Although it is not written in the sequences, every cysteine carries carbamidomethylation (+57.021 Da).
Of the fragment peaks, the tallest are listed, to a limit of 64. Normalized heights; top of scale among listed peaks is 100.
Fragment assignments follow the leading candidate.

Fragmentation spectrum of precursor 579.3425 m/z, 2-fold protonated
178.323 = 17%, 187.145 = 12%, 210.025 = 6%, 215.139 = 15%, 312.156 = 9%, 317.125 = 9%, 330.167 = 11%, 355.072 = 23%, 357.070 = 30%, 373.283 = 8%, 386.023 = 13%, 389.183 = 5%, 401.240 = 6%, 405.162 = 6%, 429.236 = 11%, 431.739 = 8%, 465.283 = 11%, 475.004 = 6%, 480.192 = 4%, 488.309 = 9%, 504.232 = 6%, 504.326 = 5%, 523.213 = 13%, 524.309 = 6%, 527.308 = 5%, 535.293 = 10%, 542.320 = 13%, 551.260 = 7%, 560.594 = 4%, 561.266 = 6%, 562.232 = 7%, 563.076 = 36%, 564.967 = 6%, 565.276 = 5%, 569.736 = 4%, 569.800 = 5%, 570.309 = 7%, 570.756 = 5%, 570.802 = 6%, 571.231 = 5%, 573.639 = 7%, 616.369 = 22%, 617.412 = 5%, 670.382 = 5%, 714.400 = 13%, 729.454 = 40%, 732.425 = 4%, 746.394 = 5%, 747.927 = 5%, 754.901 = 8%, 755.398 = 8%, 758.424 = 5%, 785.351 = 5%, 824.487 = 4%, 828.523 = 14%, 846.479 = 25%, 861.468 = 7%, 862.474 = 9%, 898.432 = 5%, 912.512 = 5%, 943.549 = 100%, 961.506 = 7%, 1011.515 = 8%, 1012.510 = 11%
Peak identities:
488.31  y4
616.37  y5 +Q
729.45  y6 +L
828.52  y7 +V
943.55  y8 +D
215.14  b2 +TL
330.17  b3 +D
429.24  b4 +V
542.32  b5 +L
670.38  b6 +Q
912.51  b8 +EI
312.16  b3-H2O
524.31  b5-H2O
187.15  a2
401.24  a4
Peptide: TLDVLQEIVK
ID confidence: 0.99
Other contenders: none
Calculated mass: 1156.6703 Da
Order not shown by the fragments: T1-L2, E7-I8, V9-K10

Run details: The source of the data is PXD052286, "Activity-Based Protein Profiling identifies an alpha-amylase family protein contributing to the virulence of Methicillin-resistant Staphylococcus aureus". This one is from Staphylococcus aureus. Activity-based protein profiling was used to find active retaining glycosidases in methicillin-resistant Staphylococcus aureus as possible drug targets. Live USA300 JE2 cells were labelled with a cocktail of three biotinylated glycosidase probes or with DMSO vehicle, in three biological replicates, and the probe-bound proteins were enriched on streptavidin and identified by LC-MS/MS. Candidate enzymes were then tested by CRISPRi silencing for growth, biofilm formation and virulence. The proteins were cleaved with trypsin. Instrument and fragmentation method: LTQ Orbitrap, CID.